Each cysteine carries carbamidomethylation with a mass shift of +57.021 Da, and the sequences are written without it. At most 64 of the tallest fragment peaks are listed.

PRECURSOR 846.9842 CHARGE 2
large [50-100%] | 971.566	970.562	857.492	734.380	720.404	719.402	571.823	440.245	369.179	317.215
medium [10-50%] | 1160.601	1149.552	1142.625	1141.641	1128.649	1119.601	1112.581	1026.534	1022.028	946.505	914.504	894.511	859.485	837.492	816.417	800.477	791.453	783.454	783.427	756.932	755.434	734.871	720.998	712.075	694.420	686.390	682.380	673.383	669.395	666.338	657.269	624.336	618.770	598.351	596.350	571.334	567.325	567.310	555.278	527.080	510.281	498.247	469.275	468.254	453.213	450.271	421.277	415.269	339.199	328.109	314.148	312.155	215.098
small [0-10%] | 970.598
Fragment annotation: y3+ at 317.215, y7+ at 800.477, y8+ at 857.492, y9+ at 970.562, y14++ at 719.402, b6+ at 567.310, b7+ at 624.336, y7-NH3+ at 783.427, y9+ iso1 at 971.566
Shortlist: {"LAAPVDGVLGQQVQGLK": "90%"}
Molecular formula: C75H129N21O23 | Theoretical neutral mass: 1691.9570 Da | Share of listed intensity explained: 21% | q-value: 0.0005 | Species: Caulobacter vibrioides | Stretches of unproven order: L1-A3, P4-D6, Q11-Q14, G15-K17

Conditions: This one is from Caulobacter vibrioides NA1000. Conditions of this sample: strain: NA1000; material: whole cells. Digestion enzyme: trypsin. The instrument used was timsTOF Pro.